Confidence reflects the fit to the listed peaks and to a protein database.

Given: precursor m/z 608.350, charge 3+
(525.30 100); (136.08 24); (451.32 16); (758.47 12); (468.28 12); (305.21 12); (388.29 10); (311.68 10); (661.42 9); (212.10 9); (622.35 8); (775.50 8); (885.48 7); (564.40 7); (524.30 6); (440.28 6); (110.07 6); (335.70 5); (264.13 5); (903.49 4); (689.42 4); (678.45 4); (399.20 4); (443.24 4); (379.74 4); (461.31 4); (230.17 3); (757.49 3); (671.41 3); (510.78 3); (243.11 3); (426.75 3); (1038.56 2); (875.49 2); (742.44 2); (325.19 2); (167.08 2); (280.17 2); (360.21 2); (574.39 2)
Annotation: y1 +K[TMTpro] = 451.32 | y2 +L = 564.40 | y3 +N = 678.45 | y4 +P = 775.50 | b1 +[TMTpro]-Y = 468.28 | b2 +G = 525.30 | b3 +P = 622.35 | b6 +PPS[Dehydrated] = 885.48 | y3-NH3 = 661.42 | y4-H2O = 757.49 | y4-NH3 = 758.47 | y4-NH3++ = 379.74 | a1 = 440.28 | PS[Dehydrated] internal = 167.08 | PN internal = 212.10 | PPS[Dehydrated] internal = 264.13 | PNL internal = 325.19 | Y immonium = 136.08 | whole tag = 305.21
Ranking:
1. [TMTpro]-YGPPPS[Dehydrated]YPNLK[TMTpro] (confidence 0.85)
2. something else (confidence 0.15)
Modified residues: a TMTpro tag on the N-terminus, dehydration on S6 and a TMTpro tag on K11 | Theoretical neutral mass: 1822.0275 Da | Bonds covered: 8 of 10 | Neutral mass: 1822.028 Da | Order not shown by the fragments: P4-S6

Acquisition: Species: Homo sapiens. The sample: material: cells. The enzyme used for digestion was trypsin. The data were collected using HCD fragmentation.